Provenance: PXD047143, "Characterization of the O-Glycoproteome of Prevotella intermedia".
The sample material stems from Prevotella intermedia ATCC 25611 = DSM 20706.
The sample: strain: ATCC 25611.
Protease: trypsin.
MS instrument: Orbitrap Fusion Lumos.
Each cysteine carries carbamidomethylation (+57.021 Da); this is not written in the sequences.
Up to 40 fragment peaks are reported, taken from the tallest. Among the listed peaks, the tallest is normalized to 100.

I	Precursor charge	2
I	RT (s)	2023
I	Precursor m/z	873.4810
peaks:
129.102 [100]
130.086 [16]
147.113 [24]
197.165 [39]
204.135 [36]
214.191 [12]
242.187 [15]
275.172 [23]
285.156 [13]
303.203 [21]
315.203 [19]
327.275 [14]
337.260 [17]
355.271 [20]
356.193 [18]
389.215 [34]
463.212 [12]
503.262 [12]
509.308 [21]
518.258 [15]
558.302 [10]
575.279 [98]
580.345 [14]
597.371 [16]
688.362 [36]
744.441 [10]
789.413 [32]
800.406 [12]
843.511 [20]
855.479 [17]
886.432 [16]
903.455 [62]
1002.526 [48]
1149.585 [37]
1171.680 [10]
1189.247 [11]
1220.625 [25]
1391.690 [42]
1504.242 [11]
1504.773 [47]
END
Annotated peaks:
- y1-H2O, 129.102
- y1-NH3, 130.086
- y1, 147.113
- y2, 204.135
- a2, 214.191
- b2, 242.187
- y3, 275.172
- internal-LGN, 285.156
- a3, 327.275
- b3-H2O, 337.260
- b3, 355.271
- internal-LGNA, 356.193
- y4, 389.215
- b5-NH3, 509.308
- y5, 518.258
- y6, 575.279
- b6-NH3, 580.345
- b6, 597.371
- y7, 688.362
- b7, 744.441
- y8, 789.413
- b8, 843.511
- y9-NH3, 886.432
- y9, 903.455
- y10, 1002.526
- y11, 1149.585
- b11, 1171.680
- y12, 1220.625
- y14, 1391.690
- y15, 1504.773
Top candidate: KILGNAFVNTIGENAGK
Match probability: 99%
Mass error: +0.2 ppm
Share of listed intensity explained: 85%
Bonds covered: 14 of 16
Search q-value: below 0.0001
Stretches of unproven order: K1-I2, G4-N5